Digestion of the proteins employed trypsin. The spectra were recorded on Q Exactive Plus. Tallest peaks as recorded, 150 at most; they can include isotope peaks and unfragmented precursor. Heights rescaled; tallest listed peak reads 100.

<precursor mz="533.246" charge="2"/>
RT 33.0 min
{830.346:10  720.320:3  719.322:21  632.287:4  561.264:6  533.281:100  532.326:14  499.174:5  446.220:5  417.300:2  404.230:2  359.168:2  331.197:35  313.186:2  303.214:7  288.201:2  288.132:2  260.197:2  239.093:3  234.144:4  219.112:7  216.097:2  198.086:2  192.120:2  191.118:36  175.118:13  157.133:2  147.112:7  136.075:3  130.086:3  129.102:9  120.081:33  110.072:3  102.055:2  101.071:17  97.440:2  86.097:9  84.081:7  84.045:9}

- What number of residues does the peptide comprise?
  10 residues.

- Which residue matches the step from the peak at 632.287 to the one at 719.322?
  It works out to 87.035, which fits serine (S) (residue mass 87.032).

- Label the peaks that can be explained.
  a2 191.118 | y3 331.197 | immonium F 120.081 | y7 719.322 | immonium Q 101.071 | y8-NH3 830.346 | y1-H2O 129.102 | immonium Q-NH3 84.045 | immonium K-NH3 84.081 | y1 147.112 | b2 219.112 | y4 446.220 | y2 234.144 | y6 632.287 | y7 iso1 720.320 | y1-NH3 130.086 | int. QS 216.097 | y3-H2O 313.186 | a2 iso1 192.120 | int. QS-H2O 198.086

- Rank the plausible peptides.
  AFQSGQ[Deamidated]DPSK
Confidence: fairly high, 95%

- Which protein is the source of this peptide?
  Ankyrin-2 (Ank2, Q8C8R3), residues 1956 to 1965.